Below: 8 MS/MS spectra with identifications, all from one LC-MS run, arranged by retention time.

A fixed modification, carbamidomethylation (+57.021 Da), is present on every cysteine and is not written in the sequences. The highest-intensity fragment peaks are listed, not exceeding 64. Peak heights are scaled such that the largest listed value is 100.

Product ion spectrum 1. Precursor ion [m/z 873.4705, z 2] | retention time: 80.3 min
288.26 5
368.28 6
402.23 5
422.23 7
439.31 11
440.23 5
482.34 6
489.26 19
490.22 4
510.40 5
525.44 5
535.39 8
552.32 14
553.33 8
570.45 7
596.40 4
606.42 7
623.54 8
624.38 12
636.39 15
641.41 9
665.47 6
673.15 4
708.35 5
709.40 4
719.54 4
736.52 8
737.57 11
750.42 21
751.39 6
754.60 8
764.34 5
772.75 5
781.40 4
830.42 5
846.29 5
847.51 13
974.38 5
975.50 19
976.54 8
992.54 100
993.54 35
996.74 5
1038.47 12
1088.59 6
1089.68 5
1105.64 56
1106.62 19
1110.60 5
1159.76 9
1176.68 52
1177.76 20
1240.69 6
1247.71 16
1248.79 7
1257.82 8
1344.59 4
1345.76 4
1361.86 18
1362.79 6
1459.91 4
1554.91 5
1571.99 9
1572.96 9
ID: IASLNAAIQNNFSNIR (very high)
Peak identities:
288.26 5 y2
368.28 6 b4-NH3
402.23 5 y3
422.23 7 ?
439.31 11 ?
440.23 5 ?
482.34 6 b5-NH3
489.26 19 y4
490.22 4 y4 isotope
510.40 5 ?
525.44 5 ?
535.39 8 ?
552.32 14 b6-H2O
553.33 8 ?
570.45 7 b6
596.40 4 ?
606.42 7 ?
623.54 8 b7-H2O
624.38 12 b7-NH3
636.39 15 y5
641.41 9 b7
665.47 6 ?
673.15 4 ?
708.35 5 ?
709.40 4 ?
719.54 4 ?
736.52 8 b8-H2O
737.57 11 b8-NH3
750.42 21 y6
751.39 6 y6 isotope
754.60 8 b8
764.34 5 ?
772.75 5 ?
781.40 4 y14(2+)
830.42 5 ?
846.29 5 ?
847.51 13 y7-NH3
974.38 5 ?
975.50 19 y8-NH3
976.54 8 y8-NH3 isotope
992.54 100 y8
993.54 35 y8 isotope
996.74 5 b10
1038.47 12 ?
1088.59 6 y9-NH3
1089.68 5 y9-NH3 isotope
1105.64 56 y9
1106.62 19 y9 isotope
1110.60 5 b11
1159.76 9 ?
1176.68 52 y10
1177.76 20 y10 isotope
1240.69 6 b12-NH3
1247.71 16 y11
1248.79 7 y11 isotope
1257.82 8 b12
1344.59 4 ?
1345.76 4 ?
1361.86 18 y12
1362.79 6 y12 isotope
1459.91 4 ?
1554.91 5 b15-NH3
1571.99 9 b15
1572.96 9 b15 isotope

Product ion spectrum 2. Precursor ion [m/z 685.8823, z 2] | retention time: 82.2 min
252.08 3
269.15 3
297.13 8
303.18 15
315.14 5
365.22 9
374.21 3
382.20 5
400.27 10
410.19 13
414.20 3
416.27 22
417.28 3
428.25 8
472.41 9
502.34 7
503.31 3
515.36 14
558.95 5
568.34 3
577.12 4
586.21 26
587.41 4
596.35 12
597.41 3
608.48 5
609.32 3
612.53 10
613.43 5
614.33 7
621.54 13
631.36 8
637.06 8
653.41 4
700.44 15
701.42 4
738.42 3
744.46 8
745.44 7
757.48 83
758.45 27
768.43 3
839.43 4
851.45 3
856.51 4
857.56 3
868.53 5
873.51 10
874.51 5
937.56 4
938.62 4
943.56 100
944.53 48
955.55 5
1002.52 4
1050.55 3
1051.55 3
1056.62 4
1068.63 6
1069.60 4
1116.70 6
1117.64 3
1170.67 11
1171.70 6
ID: SIGGIWGNAVIGAR (very high)
Peak identities:
252.08 3 ?
269.15 3 ?
297.13 8 b4-H2O
303.18 15 y3
315.14 5 b4
365.22 9 ?
374.21 3 ?
382.20 5 ?
400.27 10 a5
410.19 13 b5-H2O
414.20 3 ?
416.27 22 y4
417.28 3 y4 isotope
428.25 8 b5
472.41 9 y9(2+)
502.34 7 ?
503.31 3 ?
515.36 14 y5
558.95 5 ?
568.34 3 y6-H2O
577.12 4 ?
586.21 26 ?
587.41 4 ?
596.35 12 b6-H2O
597.41 3 b6-H2O isotope
608.48 5 ?
609.32 3 ?
612.53 10 ?
613.43 5 ?
614.33 7 b6
621.54 13 ?
631.36 8 ?
637.06 8 ?
653.41 4 b7-H2O
700.44 15 y7
701.42 4 y7 isotope
738.42 3 ?
744.46 8 ?
745.44 7 ?
757.48 83 y8
758.45 27 y8 isotope
768.43 3 b8-NH3
839.43 4 b9-NH3
851.45 3 ?
856.51 4 b9
857.56 3 ?
868.53 5 ?
873.51 10 ?
874.51 5 ?
937.56 4 b10-H2O
938.62 4 ?
943.56 100 y9
944.53 48 y9 isotope
955.55 5 b10
1002.52 4 ?
1050.55 3 b11-H2O
1051.55 3 ?
1056.62 4 y10
1068.63 6 b11
1069.60 4 b11 isotope
1116.70 6 ?
1117.64 3 ?
1170.67 11 y12
1171.70 6 y12 isotope

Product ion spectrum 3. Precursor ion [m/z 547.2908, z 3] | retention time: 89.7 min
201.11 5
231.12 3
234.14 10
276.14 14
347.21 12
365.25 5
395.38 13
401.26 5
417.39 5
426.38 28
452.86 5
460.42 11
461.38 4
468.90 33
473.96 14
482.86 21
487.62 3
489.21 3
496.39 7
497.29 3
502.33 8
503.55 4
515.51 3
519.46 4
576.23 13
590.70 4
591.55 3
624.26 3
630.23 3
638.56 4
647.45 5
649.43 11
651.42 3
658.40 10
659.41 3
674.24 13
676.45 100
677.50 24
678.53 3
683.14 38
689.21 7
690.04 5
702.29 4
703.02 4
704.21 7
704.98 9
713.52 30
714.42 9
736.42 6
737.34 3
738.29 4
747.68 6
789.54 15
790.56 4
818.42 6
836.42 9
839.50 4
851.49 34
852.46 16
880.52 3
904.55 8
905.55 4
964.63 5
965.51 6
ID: FKPEFSDIESLISK (very high)
Peak identities:
201.11 5 ?
231.12 3 ?
234.14 10 y2
276.14 14 b2
347.21 12 y3
365.25 5 ?
395.38 13 y7(2+)
401.26 5 ?
417.39 5 ?
426.38 28 b7(2+)
452.86 5 y8(2+)
460.42 11 y4
461.38 4 y4 isotope
468.90 33 ?
473.96 14 b8-H2O(2+)
482.86 21 b8(2+)
487.62 3 ?
489.21 3 ?
496.39 7 y9(2+)
497.29 3 ?
502.33 8 b4
503.55 4 ?
515.51 3 ?
519.46 4 ?
576.23 13 ?
590.70 4 ?
591.55 3 ?
624.26 3 ?
630.23 3 ?
638.56 4 ?
647.45 5 b11(2+)
649.43 11 b5
651.42 3 ?
658.40 10 y6-H2O
659.41 3 ?
674.24 13 ?
676.45 100 y6
677.50 24 y6 isotope
678.53 3 ?
683.14 38 y12(2+)
689.21 7 ?
690.04 5 ?
702.29 4 ?
703.02 4 ?
704.21 7 ?
704.98 9 ?
713.52 30 ?
714.42 9 ?
736.42 6 b6
737.34 3 b6 isotope
738.29 4 ?
747.68 6 ?
789.54 15 y7
790.56 4 y7 isotope
818.42 6 ?
836.42 9 ?
839.50 4 ?
851.49 34 b7
852.46 16 b7 isotope
880.52 3 ?
904.55 8 y8
905.55 4 y8 isotope
964.63 5 b8
965.51 6 ?

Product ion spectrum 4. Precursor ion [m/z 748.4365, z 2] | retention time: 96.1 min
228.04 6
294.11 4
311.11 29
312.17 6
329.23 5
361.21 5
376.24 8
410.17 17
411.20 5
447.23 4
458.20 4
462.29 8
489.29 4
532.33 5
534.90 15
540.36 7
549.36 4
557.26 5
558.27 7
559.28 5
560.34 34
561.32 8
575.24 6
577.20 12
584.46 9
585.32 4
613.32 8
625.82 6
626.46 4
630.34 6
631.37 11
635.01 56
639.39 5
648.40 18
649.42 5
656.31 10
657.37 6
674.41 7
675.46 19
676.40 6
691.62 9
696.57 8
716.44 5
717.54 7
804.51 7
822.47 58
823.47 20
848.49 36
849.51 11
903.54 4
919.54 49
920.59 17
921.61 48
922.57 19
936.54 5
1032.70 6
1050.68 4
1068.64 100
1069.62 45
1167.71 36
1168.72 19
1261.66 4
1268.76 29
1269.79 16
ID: NLTVFVFDAITKK (high)
Peak identities:
228.04 6 b2
294.11 4 ?
311.11 29 b3-H2O
312.17 6 ?
329.23 5 b3
361.21 5 ?
376.24 8 y3
410.17 17 b4-H2O
411.20 5 ?
447.23 4 ?
458.20 4 ?
462.29 8 ?
489.29 4 y4
532.33 5 ?
534.90 15 y9(2+)
540.36 7 ?
549.36 4 ?
557.26 5 b5-H2O
558.27 7 b5-NH3
559.28 5 ?
560.34 34 y5
561.32 8 y5 isotope
575.24 6 ?
577.20 12 ?
584.46 9 y10(2+)
585.32 4 ?
613.32 8 ?
625.82 6 ?
626.46 4 ?
630.34 6 ?
631.37 11 ?
635.01 56 y11(2+)
639.39 5 ?
648.40 18 ?
649.42 5 ?
656.31 10 b6-H2O
657.37 6 ?
674.41 7 b6
675.46 19 y6
676.40 6 y6 isotope
691.62 9 y12(2+)
696.57 8 ?
716.44 5 ?
717.54 7 ?
804.51 7 ?
822.47 58 y7
823.47 20 y7 isotope
848.49 36 ?
849.51 11 ?
903.54 4 y8-H2O
919.54 49 b8-NH3
920.59 17 b8-NH3 isotope
921.61 48 y8
922.57 19 y8 isotope
936.54 5 b8
1032.70 6 ?
1050.68 4 y9-H2O
1068.64 100 y9
1069.62 45 y9 isotope
1167.71 36 y10
1168.72 19 y10 isotope
1261.66 4 ?
1268.76 29 y11
1269.79 16 y11 isotope

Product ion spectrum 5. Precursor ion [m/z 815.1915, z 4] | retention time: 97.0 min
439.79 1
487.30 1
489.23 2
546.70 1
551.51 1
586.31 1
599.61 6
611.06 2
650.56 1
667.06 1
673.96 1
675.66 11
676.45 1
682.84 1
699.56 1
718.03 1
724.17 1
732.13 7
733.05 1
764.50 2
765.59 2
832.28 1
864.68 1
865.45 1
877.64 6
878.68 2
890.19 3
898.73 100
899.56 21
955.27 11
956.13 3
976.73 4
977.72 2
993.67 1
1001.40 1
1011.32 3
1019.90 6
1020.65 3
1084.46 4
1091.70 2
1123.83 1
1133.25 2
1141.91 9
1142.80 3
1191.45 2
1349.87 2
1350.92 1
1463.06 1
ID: NLVKPVLLVDEEIPNLDVDQHIVNFQEK (very high)
Peak identities:
439.79 1 ?
487.30 1 ?
489.23 2 ?
546.70 1 ?
551.51 1 ?
586.31 1 ?
599.61 6 y15(3+)
611.06 2 ?
650.56 1 ?
667.06 1 ?
673.96 1 ?
675.66 11 b12(2+)
676.45 1 ?
682.84 1 ?
699.56 1 ?
718.03 1 ?
724.17 1 ?
732.13 7 b13(2+)
733.05 1 ?
764.50 2 ?
765.59 2 ?
832.28 1 ?
864.68 1 ?
865.45 1 ?
877.64 6 ?
878.68 2 ?
890.19 3 ?
898.73 100 y15(2+)
899.56 21 ?
955.27 11 y16(2+)
956.13 3 ?
976.73 4 b9
977.72 2 b9 isotope
993.67 1 ?
1001.40 1 ?
1011.32 3 ?
1019.90 6 y17(2+)
1020.65 3 ?
1084.46 4 y18(2+)
1091.70 2 ?
1123.83 1 ?
1133.25 2 ?
1141.91 9 y19(2+)
1142.80 3 ?
1191.45 2 ?
1349.87 2 ?
1350.92 1 ?
1463.06 1 ?

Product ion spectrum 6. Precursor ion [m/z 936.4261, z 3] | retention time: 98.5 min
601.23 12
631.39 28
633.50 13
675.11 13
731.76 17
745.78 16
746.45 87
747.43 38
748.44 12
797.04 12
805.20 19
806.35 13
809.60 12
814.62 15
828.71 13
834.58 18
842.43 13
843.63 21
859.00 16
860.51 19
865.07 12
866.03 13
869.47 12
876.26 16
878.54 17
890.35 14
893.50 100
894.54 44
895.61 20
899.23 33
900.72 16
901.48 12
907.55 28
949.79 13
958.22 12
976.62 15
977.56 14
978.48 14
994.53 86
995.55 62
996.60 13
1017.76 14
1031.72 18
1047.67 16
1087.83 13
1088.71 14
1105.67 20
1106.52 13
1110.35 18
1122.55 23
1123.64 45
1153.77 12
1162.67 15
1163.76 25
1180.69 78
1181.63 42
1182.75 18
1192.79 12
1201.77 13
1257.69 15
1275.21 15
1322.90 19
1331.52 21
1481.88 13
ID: LKEDFLNDFNEDFGETFDENQIK (very high)
Peak identities:
601.23 12 ?
631.39 28 y5
633.50 13 b5
675.11 13 ?
731.76 17 ?
745.78 16 ?
746.45 87 y6 or b6
747.43 38 ?
748.44 12 ?
797.04 12 ?
805.20 19 ?
806.35 13 ?
809.60 12 ?
814.62 15 b13(2+)
828.71 13 ?
834.58 18 ?
842.43 13 ?
843.63 21 y14(2+)
859.00 16 ?
860.51 19 b7
865.07 12 ?
866.03 13 ?
869.47 12 ?
876.26 16 ?
878.54 17 ?
890.35 14 ?
893.50 100 y7
894.54 44 y7 isotope
895.61 20 ?
899.23 33 y22(3+) or b15-NH3(2+)
900.72 16 ?
901.48 12 ?
907.55 28 b15(2+)
949.79 13 ?
958.22 12 b16(2+)
976.62 15 ?
977.56 14 ?
978.48 14 ?
994.53 86 y8
995.55 62 y8 isotope
996.60 13 ?
1017.76 14 ?
1031.72 18 y17(2+) or b17(2+)
1047.67 16 ?
1087.83 13 ?
1088.71 14 ?
1105.67 20 ?
1106.52 13 ?
1110.35 18 ?
1122.55 23 b9
1123.64 45 y9
1153.77 12 b19(2+)
1162.67 15 ?
1163.76 25 ?
1180.69 78 y10
1181.63 42 y10 isotope
1182.75 18 ?
1192.79 12 ?
1201.77 13 ?
1257.69 15 ?
1275.21 15 ?
1322.90 19 ?
1331.52 21 ?
1481.88 13 ?

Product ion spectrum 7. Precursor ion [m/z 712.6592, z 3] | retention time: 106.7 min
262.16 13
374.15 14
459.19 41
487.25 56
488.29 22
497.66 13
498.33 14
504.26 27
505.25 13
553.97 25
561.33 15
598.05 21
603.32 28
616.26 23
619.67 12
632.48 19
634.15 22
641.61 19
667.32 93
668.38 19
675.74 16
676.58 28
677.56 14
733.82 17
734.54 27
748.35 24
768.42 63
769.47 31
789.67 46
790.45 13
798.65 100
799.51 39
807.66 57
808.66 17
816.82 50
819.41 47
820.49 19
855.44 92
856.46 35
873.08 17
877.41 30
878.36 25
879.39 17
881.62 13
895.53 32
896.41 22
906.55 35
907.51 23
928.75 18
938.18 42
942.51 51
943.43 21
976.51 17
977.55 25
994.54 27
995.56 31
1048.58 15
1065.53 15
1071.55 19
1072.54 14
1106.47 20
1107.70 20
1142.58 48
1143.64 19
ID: EDFIENFVAESSTYELDK (very high)
Peak identities:
262.16 13 y2
374.15 14 b3-H2O
459.19 41 ?
487.25 56 b4-H2O or y4-NH3
488.29 22 ?
497.66 13 ?
498.33 14 ?
504.26 27 y4
505.25 13 ?
553.97 25 ?
561.33 15 ?
598.05 21 b10(2+)
603.32 28 ?
616.26 23 ?
619.67 12 ?
632.48 19 b11-H2O(2+)
634.15 22 ?
641.61 19 b11(2+)
667.32 93 y5
668.38 19 y5 isotope
675.74 16 ?
676.58 28 ?
677.56 14 ?
733.82 17 ?
734.54 27 ?
748.35 24 b6
768.42 63 y6
769.47 31 y6 isotope
789.67 46 ?
790.45 13 ?
798.65 100 ?
799.51 39 ?
807.66 57 ?
808.66 17 ?
816.82 50 b14(2+) or y14(2+)
819.41 47 ?
820.49 19 ?
855.44 92 y7
856.46 35 y7 isotope
873.08 17 y15(2+)
877.41 30 b7-H2O
878.36 25 ?
879.39 17 ?
881.62 13 b15(2+)
895.53 32 b7
896.41 22 b7 isotope
906.55 35 ?
907.51 23 ?
928.75 18 ?
938.18 42 b16(2+)
942.51 51 y8
943.43 21 y8 isotope
976.51 17 b8-H2O
977.55 25 ?
994.54 27 b8
995.56 31 b17(2+)
1048.58 15 ?
1065.53 15 b9
1071.55 19 y9
1072.54 14 y9 isotope
1106.47 20 ?
1107.70 20 ?
1142.58 48 y10
1143.64 19 y10 isotope

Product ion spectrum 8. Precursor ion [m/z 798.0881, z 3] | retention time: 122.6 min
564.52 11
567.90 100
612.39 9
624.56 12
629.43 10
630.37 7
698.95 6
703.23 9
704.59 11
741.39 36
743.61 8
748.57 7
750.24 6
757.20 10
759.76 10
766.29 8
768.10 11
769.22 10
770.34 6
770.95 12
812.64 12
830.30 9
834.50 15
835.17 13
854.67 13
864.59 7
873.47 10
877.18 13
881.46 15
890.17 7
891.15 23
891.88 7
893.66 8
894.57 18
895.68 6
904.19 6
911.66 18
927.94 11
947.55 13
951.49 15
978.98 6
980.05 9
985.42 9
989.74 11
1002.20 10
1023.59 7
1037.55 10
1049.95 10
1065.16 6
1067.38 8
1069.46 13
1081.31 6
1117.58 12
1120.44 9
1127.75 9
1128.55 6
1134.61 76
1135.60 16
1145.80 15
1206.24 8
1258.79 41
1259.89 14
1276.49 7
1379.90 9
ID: LLNSAILWSFIPGVDNYDLNK (very high)
Peak identities:
564.52 11 b10-H2O(2+)
567.90 100 y10(2+)
612.39 9 b6
624.56 12 y11(2+)
629.43 10 ?
630.37 7 ?
698.95 6 ?
703.23 9 ?
704.59 11 ?
741.39 36 y13(2+)
743.61 8 ?
748.57 7 ?
750.24 6 ?
757.20 10 ?
759.76 10 ?
766.29 8 y6
768.10 11 ?
769.22 10 ?
770.34 6 ?
770.95 12 ?
812.64 12 ?
830.30 9 ?
834.50 15 y14(2+)
835.17 13 ?
854.67 13 ?
864.59 7 ?
873.47 10 ?
877.18 13 ?
881.46 15 y7
890.17 7 ?
891.15 23 y15(2+)
891.88 7 ?
893.66 8 b8-H2O
894.57 18 b8-NH3
895.68 6 b8-NH3 isotope
904.19 6 ?
911.66 18 b8
927.94 11 ?
947.55 13 y16(2+)
951.49 15 ?
978.98 6 ?
980.05 9 ?
985.42 9 ?
989.74 11 ?
1002.20 10 ?
1023.59 7 ?
1037.55 10 y9
1049.95 10 ?
1065.16 6 ?
1067.38 8 ?
1069.46 13 ?
1081.31 6 ?
1117.58 12 y10-NH3
1120.44 9 ?
1127.75 9 ?
1128.55 6 ?
1134.61 76 y10
1135.60 16 y10 isotope
1145.80 15 b10
1206.24 8 ?
1258.79 41 b11
1259.89 14 b11 isotope
1276.49 7 ?
1379.90 9 ?

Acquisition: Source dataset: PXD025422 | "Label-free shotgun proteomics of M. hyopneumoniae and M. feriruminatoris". Species in the dataset: Mesomycoplasma hyopneumoniae 232 and Mycoplasma feriruminatoris. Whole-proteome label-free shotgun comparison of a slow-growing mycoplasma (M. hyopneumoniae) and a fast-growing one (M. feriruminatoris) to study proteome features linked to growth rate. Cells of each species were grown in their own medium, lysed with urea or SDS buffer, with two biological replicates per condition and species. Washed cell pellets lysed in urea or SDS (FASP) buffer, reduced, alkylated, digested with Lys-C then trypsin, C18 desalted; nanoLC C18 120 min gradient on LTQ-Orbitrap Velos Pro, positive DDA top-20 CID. Sample details: strain: 232; material: cells; medium: Hayflick medium without glucose with 0.5% sodium pyruvate; time: 48 h growth. Digest: trypsin. Instrument: LTQ Orbitrap Velos (fragmentation by CID). Fragments were measured at unit resolution, so match them within 0.5 m/z.